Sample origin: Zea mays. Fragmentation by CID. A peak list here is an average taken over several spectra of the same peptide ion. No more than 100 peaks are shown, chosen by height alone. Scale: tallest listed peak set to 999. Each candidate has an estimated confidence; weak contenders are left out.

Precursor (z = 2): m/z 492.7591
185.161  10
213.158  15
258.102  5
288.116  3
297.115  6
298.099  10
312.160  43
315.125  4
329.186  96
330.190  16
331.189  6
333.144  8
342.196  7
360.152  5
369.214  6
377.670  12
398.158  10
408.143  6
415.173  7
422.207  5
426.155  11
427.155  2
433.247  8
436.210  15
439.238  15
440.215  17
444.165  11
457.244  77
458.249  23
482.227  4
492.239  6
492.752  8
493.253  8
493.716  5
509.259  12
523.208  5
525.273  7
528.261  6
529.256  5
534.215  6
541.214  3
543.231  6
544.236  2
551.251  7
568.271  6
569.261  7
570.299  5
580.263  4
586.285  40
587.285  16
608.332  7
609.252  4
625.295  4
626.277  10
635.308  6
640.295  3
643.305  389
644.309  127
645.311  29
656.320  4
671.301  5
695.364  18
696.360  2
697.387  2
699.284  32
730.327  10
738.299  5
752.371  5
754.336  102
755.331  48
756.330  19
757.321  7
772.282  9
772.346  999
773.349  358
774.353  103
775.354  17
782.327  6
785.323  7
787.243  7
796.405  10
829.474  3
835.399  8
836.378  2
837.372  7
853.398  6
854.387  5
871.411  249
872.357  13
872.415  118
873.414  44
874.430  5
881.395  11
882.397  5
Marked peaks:
- a2, 185.16
- b2, 213.16
- int(EQ), 258.10
- int(GEQ-H2O), 297.12
- y3-NH3, 312.16
- int(GEQ), 315.13
- y3, 329.19
- y3 iso1, 330.19
- y3 iso2, 331.19
- b3, 342.20
- y7-H2O^2, 377.67
- int(VEGE), 415.17
- y8^2, 436.21
- y4-H2O, 439.24
- y4-NH3, 440.22
- int(EGEQ), 444.17
- y4, 457.24
- y4 iso1, 458.25
- precursor^2, 492.75
- precursor^2 iso1, 493.25
- b5, 528.26
- y5-H2O, 568.27
- y5-NH3, 569.26
- y5, 586.29
- y5 iso1, 587.29
- y6-H2O, 625.30
- y6-NH3, 626.28
- y6, 643.31
- y6 iso1, 644.31
- y6 iso2, 645.31
- b6, 656.32
- y7-H2O, 754.34
- y7-H2O iso1, 755.33
- y7-H2O iso2, 756.33
- y7-H2O iso3, 757.32
- y7, 772.35
- y7 iso1, 773.35
- y7 iso2, 774.35
- y7 iso3, 775.35
- y8-H2O, 853.40
- y8-NH3, 854.39
- y8, 871.41
- y8 iso1, 872.42
- y8 iso2, 873.41
- y8 iso3, 874.43
Candidate: IVEGEQPGR, firm, 99%
PTMs: none | Share of listed intensity explained: 90% | Order not fixed by the main ion series: P7-R9